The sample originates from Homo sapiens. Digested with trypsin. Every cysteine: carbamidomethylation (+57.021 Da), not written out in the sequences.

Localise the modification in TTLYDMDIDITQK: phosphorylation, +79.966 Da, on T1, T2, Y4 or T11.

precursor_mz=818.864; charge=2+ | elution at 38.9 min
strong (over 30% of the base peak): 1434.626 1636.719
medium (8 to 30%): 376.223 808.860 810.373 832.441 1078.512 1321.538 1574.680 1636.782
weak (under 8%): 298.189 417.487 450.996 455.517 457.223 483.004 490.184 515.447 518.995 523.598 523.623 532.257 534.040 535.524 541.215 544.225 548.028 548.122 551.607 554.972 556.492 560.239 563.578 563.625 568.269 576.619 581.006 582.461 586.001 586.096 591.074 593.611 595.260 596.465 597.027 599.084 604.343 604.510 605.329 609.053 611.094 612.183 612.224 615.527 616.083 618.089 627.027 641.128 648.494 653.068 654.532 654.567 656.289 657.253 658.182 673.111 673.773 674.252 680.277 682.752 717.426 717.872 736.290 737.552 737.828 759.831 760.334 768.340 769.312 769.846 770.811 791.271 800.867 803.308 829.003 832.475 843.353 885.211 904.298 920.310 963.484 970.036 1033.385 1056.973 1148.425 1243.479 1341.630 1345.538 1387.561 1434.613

Evidence: y10+ at 1321.538 and y11+ at 1434.626. Fits Y4. Does not fit T2. The site that agrees with y12++ at 768.340, y10+ at 1321.538 and y11+ at 1434.626 is Y4 and not T1. Fits Y4, not T11: y3+ at 376.223, y7+ at 832.441 and y9+ at 1078.512. So it is Y4: TTLY[Phospho]DMDIDITQK.

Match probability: 99%
Ion assignments: 376.223 y3+ | 541.215 b4-H2O+ | 674.252 b5+ | 717.426 y6+ | 759.831 y12-NH3++ | 760.334 y12-NH3++ iso1 | 768.340 y12++ | 832.441 y7+ | 920.310 b7+ | 963.484 y8+ | 1033.385 b8+ | 1078.512 y9+ | 1148.425 b9+ | 1243.479 b10-H2O+ | 1321.538 y10+ | 1434.626 y11+ | 1636.719 precursor+